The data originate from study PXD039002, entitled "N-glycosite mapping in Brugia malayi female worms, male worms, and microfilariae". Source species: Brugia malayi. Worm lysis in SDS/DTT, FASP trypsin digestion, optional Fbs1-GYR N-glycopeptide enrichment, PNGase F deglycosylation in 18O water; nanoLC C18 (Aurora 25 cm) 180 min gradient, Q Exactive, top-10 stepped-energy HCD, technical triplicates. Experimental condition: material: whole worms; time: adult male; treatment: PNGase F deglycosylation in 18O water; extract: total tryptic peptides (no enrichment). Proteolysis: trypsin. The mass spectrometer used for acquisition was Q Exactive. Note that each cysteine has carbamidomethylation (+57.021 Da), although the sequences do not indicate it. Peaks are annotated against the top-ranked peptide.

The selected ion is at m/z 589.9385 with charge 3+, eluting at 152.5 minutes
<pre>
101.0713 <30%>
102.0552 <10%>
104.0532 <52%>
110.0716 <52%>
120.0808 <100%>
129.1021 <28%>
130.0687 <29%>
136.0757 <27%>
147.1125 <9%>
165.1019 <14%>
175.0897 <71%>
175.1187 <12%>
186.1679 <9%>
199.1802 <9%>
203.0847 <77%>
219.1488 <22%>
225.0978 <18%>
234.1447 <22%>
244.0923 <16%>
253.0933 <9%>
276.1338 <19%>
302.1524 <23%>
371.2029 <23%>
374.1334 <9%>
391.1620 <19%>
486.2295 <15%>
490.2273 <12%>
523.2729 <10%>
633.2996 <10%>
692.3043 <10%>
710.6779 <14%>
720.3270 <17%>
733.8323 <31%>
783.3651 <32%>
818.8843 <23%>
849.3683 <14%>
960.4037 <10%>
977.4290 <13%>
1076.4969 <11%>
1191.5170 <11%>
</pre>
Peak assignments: 147.1125 is y1 +K, 234.1447 is y2 +S, 371.2029 is y3 +H, 486.2295 is y4 +D, 633.2996 is y5 +F, 720.3270 is y6 +S, 849.3683 is y7 +E, 977.4290 is y8 +Q, 1076.4969 is y9 +V, 1191.5170 is y10 +D, 733.8323 is y12++ +FQ, 783.3651 is y13++ +V, 818.8843 is y14++ +A, 203.0847 is b2 +MA, 302.1524 is b3 +V, 692.3043 is b6 +FQD, 129.1021 is y1-H2O, 960.4037 is y8-NH3, 175.0897 is a2, 225.0978 is internal HS, 244.0923 is internal QD, 253.0933 is internal DH, 276.1338 is internal FQ, 391.1620 is internal FQD, 490.2273 is internal VFQD, 101.0713 is immonium Q, 102.0552 is immonium E, 104.0532 is immonium M, 110.0716 is immonium H, 120.0808 is immonium F
Suggested sequence: MAVFQDVQESFDHSK
Estimated probability: 99%
Mods: none
Elemental formula: C77H114N20O26S
Monoisotopic mass: 1766.7934 Da
Precursor error: +0.2 ppm
Bonds covered: 13 of 14
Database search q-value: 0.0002
Source protein: Bm3463 (Bm3463, A0A0H5SAY0)
Species: Brugia malayi
Stretches of unproven order: F4-Q5